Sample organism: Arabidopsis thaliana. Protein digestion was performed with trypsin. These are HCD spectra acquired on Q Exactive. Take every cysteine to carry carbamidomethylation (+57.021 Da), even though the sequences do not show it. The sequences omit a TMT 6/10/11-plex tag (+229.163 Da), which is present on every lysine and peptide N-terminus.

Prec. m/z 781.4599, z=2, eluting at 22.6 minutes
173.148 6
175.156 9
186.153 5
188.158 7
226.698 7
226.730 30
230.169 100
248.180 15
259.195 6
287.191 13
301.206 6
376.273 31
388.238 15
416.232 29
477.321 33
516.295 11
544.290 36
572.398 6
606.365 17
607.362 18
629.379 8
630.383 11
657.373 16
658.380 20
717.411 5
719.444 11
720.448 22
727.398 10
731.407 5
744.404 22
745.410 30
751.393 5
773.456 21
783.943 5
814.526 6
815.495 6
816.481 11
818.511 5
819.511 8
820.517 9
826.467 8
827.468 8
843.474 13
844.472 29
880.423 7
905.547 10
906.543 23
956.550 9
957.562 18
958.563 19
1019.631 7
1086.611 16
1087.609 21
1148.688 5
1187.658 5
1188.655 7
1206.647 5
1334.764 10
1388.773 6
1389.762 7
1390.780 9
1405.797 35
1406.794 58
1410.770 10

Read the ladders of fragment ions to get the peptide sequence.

Taking the precursor at m/z 781.4599 with its charge of 2+, we get a neutral mass of 1560.905 Da.

For the y series, read from the C-terminus and start from water plus a proton (19.018):
y1 376.273: +357.255 = K(+229.16)
y2 477.321: +101.048 = T
y3 606.365: +129.044 = E
y4 719.444: +113.079 = L/I
y5 818.511: +99.067 = V
y6 905.547: +87.036 = S
Step from the final y ion to the whole peptide (MH+): 656.37 = a gap (residues unknown)

b ions read from the N-terminal end; the starting point is a proton (1.007):
b1 287.191: +286.184 = G with the terminal +229.16
b2 416.232: +129.041 = E
b3 544.290: +128.058 = Q
b4 657.373: +113.083 = L/I
b5 744.404: +87.031 = S
b6 843.474: +99.070 = V
b7 956.550: +113.076 = L/I
Final b -> MH+ less water: 587.35 = a gap (residues unknown)

The matching peptide is GEQLSVIETK; 1560.913 Da is its calculated mass. The steps do not tell L from I, so the letters chosen there are not shown by the ladders.

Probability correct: 99%
Peaks accounted for:
| m/z | ion |
|---|---|
| 376.27 | y1 |
| 477.32 | y2 |
| 606.37 | y3 |
| 719.44 | y4 |
| 818.51 | y5 |
| 905.55 | y6 |
| 287.19 | b1 |
| 416.23 | b2 |
| 544.29 | b3 |
| 657.37 | b4 |
| 744.40 | b5 |
| 843.47 | b6 |
| 956.55 | b7 |
| 259.20 | a1 |
| 388.24 | a2 |
| 516.30 | a3 |
| 629.38 | a4 |
| 230.17 | intact tag |